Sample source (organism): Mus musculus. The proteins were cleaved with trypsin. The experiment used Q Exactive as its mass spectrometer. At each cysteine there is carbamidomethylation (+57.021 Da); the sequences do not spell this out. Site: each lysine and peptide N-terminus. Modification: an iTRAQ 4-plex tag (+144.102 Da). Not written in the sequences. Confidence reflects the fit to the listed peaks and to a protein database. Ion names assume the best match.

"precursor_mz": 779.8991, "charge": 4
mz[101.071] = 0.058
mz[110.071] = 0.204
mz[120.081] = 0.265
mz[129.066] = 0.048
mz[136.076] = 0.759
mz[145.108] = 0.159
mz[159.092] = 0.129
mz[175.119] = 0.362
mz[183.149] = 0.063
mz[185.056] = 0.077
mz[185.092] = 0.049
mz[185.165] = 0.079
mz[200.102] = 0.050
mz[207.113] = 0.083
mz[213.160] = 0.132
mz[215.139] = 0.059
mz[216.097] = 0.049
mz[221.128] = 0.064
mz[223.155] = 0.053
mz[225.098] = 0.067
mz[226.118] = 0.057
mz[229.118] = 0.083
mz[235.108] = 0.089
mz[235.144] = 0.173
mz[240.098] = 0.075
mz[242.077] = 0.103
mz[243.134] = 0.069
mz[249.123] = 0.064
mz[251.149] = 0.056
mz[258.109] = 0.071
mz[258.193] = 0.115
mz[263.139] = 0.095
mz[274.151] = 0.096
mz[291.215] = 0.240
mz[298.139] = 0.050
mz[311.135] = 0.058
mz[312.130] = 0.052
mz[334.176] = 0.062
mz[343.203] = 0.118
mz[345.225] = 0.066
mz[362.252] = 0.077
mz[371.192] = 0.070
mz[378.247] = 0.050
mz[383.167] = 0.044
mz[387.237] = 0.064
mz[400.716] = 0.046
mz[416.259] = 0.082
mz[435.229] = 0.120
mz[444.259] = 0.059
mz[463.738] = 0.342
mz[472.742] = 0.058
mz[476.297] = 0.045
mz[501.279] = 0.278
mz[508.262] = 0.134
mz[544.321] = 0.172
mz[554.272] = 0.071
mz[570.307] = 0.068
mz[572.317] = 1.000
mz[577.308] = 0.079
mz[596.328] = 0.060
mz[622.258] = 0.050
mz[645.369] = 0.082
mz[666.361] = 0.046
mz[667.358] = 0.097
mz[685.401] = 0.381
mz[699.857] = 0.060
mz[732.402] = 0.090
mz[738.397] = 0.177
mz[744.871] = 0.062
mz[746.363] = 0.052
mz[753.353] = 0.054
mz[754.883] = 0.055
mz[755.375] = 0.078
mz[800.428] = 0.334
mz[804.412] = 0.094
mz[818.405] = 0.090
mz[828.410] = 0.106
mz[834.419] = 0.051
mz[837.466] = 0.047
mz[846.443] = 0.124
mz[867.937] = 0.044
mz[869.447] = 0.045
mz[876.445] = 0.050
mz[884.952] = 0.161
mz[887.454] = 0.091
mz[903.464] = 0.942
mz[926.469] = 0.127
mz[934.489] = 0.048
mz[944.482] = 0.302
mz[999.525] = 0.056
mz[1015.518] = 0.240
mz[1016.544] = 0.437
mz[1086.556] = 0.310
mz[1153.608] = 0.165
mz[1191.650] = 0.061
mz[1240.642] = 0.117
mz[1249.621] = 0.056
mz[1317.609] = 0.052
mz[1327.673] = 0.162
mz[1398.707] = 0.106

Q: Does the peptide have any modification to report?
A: No modification to report.

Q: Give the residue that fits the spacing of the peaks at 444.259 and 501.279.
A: The gap equals 57.020 and corresponds to glycine (G), which has a residue mass of 57.021.

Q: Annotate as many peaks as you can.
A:
Imm-Q: 101.071
Imm-H: 110.071
internal GA: 129.066
Imm-Y: 136.076
whole tag: 145.108
y1: 175.119
internal VL-CO: 185.165
internal QA: 200.102
internal AY-CO: 207.113
internal VL: 213.160
internal LE-CO: 215.139
internal SGA: 216.097
internal HI-CO: 223.155
internal SH: 225.098
internal ID: 229.118
internal AY: 235.108
internal YV-CO: 235.144
internal EQ-H2O: 240.098
internal LE: 243.134
internal HI: 251.149
internal EQ: 258.109
internal YV: 263.139
b1: 274.151
internal SSH: 312.130
internal AYV: 334.176
y3: 345.225
internal LEQ: 371.192
internal ASSH: 383.167
b2: 387.237
y4: 416.259
b3: 444.259
b4: 501.279
y5: 544.321
b5: 572.317
y11(2+): 577.308
y6: 645.369
b6: 685.401
y14(2+): 699.857
y7: 732.402
y15-H2O(2+): 754.883
y15-NH3(2+): 755.375
b7: 800.428
y16(2+): 828.410
y8: 846.443
b8-H2O: 869.447
y17-NH3(2+): 876.445
y17(2+): 884.952
b8: 887.454
y9: 903.464
b9-H2O: 926.469
y18(2+): 934.489
b9: 944.482
y10-NH3: 999.525
b10: 1015.518
y10: 1016.544
b11: 1086.556
y11: 1153.608
y12: 1240.642
b12: 1249.621
y13: 1327.673
y14: 1398.707

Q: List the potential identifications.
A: ELGGAIDSGAAYVLEQASSHIGNSTQAAVR
Assignment confidence: almost certain
Also possible: none

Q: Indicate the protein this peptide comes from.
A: Atlastin-3 (Atl3, Q91YH5), residues 498 to 527.

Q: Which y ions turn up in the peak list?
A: y1, y3, y4, y5, y6, y7, y8, y9, y10, y11, y12, y13, y14, y16, y17 and y18.

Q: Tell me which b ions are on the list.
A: b1, b2, b3, b4, b5, b6, b7, b8, b9, b10, b11 and b12.